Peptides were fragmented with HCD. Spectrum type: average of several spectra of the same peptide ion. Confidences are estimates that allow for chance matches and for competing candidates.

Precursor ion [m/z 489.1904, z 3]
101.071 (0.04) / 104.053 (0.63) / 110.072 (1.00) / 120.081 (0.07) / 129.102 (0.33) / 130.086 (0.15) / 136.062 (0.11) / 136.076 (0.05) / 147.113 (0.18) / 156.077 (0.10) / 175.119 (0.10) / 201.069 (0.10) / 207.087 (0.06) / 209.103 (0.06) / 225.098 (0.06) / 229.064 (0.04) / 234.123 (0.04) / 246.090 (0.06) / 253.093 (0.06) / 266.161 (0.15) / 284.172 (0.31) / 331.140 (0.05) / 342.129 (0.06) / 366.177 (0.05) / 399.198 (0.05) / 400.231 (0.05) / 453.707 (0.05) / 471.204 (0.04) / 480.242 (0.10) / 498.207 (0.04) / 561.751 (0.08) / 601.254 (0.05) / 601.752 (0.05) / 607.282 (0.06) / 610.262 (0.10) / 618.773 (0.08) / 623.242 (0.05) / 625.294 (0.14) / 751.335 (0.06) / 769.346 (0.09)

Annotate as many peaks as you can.
147.113 is y1 | 284.172 is y2 | 399.198 is y3 | 625.294 is y5 | 769.346 is y7 | 246.090 is b2 | 129.102 is y1-H2O | 130.086 is y1-NH3 | 266.161 is y2-H2O | 607.282 is y5-H2O | 751.335 is y7-H2O | 229.064 is b2-NH3 | 225.098 is internal-DH-CO | 253.093 is internal-DH | 342.129 is internal-PED | 104.053 is Imm-M | 110.072 is Imm-H | 120.081 is Imm-F

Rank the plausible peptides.
MNFSH(ph)GSPEDHK
Posterior probability: 0.99

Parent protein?
Pyruvate kinase II (pykA, P21599), residues 37 to 48.

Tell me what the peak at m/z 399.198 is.
You are looking at y3 at m/z 399.198, which corresponds to the last 3 residues (DHK), charge 1+.